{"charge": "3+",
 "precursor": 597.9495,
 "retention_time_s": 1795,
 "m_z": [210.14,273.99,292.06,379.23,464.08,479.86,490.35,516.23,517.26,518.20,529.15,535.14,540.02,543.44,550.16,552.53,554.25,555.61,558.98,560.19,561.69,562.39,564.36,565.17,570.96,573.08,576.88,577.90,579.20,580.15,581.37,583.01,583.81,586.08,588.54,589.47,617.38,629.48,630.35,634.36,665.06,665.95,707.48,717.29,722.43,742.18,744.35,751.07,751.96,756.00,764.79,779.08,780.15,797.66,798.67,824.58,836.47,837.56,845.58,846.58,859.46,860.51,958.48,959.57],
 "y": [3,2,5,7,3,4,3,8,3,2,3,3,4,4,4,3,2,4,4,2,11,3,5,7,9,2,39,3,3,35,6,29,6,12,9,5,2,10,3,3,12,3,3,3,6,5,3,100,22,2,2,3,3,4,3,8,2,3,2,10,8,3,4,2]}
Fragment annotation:
- y3 +GFR, 379.23
- y4 +H, 516.23
- y6 +EV, 744.35
- y7 +D, 859.46
- y8 +V, 958.48
- y8^2+, 479.86
- y10^2+ +TV, 580.15
- y11^2+ +V, 629.48
- y12^2+ +A, 665.06
- y13^2+ +D, 722.43
- y14^2+ +G, 751.07
- b2 +[+57.0215]-SM[+15.9949], 292.06
- b4 +GD, 464.08
- b5 +A, 535.14
- b6 +V, 634.36
- y10-H2O^2+, 570.96
- b7-H2O, 717.29
- y7 isotope, 860.51
- y8 isotope, 959.57
Match: [+57.0215]-SM[+15.9949]GDAVTVVDEVHGFR
Estimated confidence: leaning, 75%

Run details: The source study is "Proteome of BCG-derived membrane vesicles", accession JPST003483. Organism of origin: Mycobacterium tuberculosis variant bovis BCG. Proteolysis was carried out with trypsin. The mass spectrometer used for acquisition was LTQ Orbitrap Velos Pro. Low-resolution MS/MS; allow 0.5 m/z on fragment masses.